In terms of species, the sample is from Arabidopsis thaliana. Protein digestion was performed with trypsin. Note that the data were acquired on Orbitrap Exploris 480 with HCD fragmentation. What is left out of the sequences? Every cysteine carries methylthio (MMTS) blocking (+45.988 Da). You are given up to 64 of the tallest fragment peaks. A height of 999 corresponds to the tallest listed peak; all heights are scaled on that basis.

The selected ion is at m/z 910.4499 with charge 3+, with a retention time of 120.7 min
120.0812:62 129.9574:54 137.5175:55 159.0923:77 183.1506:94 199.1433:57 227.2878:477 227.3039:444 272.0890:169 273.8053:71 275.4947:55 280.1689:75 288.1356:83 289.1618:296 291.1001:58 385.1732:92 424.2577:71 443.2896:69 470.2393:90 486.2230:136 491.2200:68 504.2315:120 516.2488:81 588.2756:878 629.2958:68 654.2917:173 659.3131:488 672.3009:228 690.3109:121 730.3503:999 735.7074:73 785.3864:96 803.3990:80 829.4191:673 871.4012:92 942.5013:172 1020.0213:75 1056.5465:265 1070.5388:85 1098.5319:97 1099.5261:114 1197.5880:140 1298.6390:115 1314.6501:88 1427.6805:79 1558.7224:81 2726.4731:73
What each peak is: 289.1618 (y2), 491.2200 (y4), 588.2756 (y5), 659.3131 (y6), 730.3503 (y7), 829.4191 (y8), 942.5013 (y9), 1056.5465 (y10), 1298.6390 (y12), 1427.6805 (y13), 1558.7224 (y14), 504.2315 (b5), 690.3109 (b6), 803.3990 (b7), 272.0890 (b3-H2O), 385.1732 (b4-H2O), 486.2230 (b5-H2O), 672.3009 (b6-H2O), 785.3864 (b7-H2O), 288.1356 (internal TW), 470.2393 (internal NQNL), 629.2958 (internal PLSAME), 159.0923 (W immonium)
First choice: DSSLTWIPLSAMENQNLVAAPSDNR (good)
Formula: C116H185N33O41S
Theoretical neutral mass: 2728.3126 Da
Intensity explained: 67%
Measured neutral mass: 2728.328 Da